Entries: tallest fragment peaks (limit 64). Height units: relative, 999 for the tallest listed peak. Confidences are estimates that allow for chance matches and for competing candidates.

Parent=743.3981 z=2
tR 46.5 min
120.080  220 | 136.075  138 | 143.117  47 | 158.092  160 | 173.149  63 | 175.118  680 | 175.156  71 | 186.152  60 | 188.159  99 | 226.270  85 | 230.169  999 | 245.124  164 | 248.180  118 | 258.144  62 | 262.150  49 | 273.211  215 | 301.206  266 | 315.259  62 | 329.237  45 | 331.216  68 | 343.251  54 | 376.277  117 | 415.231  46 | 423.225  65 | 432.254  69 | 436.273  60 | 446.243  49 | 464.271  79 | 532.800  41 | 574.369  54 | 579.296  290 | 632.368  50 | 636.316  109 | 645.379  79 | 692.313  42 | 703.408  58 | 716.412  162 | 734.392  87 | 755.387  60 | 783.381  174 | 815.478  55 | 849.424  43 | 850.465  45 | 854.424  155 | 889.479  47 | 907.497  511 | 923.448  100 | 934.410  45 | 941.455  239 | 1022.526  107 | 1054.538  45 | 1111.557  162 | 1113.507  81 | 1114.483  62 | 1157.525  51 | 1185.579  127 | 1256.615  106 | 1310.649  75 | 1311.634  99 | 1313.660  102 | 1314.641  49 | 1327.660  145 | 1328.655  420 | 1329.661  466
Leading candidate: [TMT6plex]-AYDGFASIGISR
Match confidence: 0.99
Competing matches: none
Modified residues: a TMT 6/10/11-plex tag on the N-terminus
Elemental formula: C64[13C]4H105N16[15N]O20
Monoisotopic mass: 1484.7826 Da
Mass error: -0.7 ppm
Protein match: EH domain-binding protein 1 (EHBP1, Q8NDI1)
Position in protein: 507-518
Precursor neutral mass: 1484.782 Da
Interpreted peaks:
120.080  220 imm. F | 136.075  138 imm. Y | 143.117  47 n/a | 158.092  160 y1-NH3 | 173.149  63 n/a | 175.118  680 y1 | 175.156  71 n/a | 186.152  60 n/a | 188.159  99 n/a | 226.270  85 n/a | 230.169  999 tag ion | 245.124  164 y2-NH3 | 248.180  118 n/a | 258.144  62 internal SIG | 262.150  49 y2 | 273.211  215 a1 | 301.206  266 b1 | 315.259  62 n/a | 329.237  45 n/a | 331.216  68 n/a | 343.251  54 n/a | 376.277  117 n/a | 415.231  46 y4-NH3 | 423.225  65 n/a | 432.254  69 y4 | 436.273  60 a2 | 446.243  49 n/a | 464.271  79 b2 | 532.800  41 n/a | 574.369  54 n/a | 579.296  290 b3 | 632.368  50 y6 | 636.316  109 b4 | 645.379  79 n/a | 692.313  42 n/a | 703.408  58 y7 | 716.412  162 n/a | 734.392  87 prec-H2O^2 | 755.387  60 a5 | 783.381  174 b5 | 815.478  55 n/a | 849.424  43 n/a | 850.465  45 n/a | 854.424  155 b6 | 889.479  47 y9-H2O | 907.497  511 y9 | 923.448  100 b7-H2O | 934.410  45 n/a | 941.455  239 b7 | 1022.526  107 y10 | 1054.538  45 b8 | 1111.557  162 b9 | 1113.507  81 n/a | 1114.483  62 n/a | 1157.525  51 n/a | 1185.579  127 y11 | 1256.615  106 n/a | 1310.649  75 n/a | 1311.634  99 n/a | 1313.660  102 n/a | 1314.641  49 n/a | 1327.660  145 n/a | 1328.655  420 n/a | 1329.661  466 n/a

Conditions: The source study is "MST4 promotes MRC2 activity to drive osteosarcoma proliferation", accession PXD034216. Sample origin: Homo sapiens. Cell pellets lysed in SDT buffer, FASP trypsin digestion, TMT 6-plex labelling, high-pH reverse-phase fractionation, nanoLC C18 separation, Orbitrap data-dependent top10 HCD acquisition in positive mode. Sample details: strain: SaOS-2; material: osteosarcoma cells; tmt mix: MST4 overexpression and empty vector control, three replicates each. Protease: trypsin. Setup: Orbitrap Fusion, HCD.